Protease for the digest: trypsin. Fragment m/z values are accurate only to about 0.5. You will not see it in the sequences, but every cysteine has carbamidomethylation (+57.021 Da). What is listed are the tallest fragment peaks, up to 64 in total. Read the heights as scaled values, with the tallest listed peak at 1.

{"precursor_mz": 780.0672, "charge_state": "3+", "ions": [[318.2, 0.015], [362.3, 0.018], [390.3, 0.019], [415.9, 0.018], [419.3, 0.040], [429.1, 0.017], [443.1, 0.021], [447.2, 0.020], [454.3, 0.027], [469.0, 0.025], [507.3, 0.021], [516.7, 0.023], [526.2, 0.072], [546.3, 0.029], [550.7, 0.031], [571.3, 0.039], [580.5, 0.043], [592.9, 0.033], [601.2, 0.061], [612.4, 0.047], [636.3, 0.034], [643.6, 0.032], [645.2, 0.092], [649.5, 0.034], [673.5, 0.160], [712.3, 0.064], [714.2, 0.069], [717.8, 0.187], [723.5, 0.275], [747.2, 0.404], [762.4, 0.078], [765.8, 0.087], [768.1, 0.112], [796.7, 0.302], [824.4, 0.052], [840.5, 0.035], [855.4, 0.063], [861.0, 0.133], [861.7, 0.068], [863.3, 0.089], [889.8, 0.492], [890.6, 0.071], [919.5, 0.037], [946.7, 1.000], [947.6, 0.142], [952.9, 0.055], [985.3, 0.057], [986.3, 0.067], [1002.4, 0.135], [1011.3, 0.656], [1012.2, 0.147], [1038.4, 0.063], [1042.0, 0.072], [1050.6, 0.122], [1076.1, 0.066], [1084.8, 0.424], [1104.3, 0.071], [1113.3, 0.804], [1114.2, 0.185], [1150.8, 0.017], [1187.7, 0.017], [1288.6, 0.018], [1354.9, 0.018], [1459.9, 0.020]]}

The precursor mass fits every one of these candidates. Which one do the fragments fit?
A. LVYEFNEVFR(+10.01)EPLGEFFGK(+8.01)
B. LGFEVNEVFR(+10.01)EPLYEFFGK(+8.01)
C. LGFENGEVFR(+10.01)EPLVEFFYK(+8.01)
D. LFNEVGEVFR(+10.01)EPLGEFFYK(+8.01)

Candidate C, LGFENGEVFR(+10.01)EPLVEFFYK(+8.01). b and y ions matched in the spectrum: 3 for A, 9 for B, 18 for C and 6 for D.

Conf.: almost certain
Ion assignments: 612.4 -> y4+, 840.5 -> y6+, 1050.6 -> y8+, 673.5 -> y10++, 796.7 -> y12++, 861.0 -> y13++, 889.8 -> y14++, 946.7 -> y15++, 1084.8 -> y17++, 1113.3 -> y18++, 447.2 -> b4+, 580.5 -> b10++, 1288.6 -> b11+, 645.2 -> b11++, 601.2 -> b6-NH3+, 571.3 -> b10-H2O++, 419.3 -> a4+, 723.5 -> y17+++ or y5-H2O+, 747.2 -> y11++ or b7+, 1011.3 -> y16++ or b17++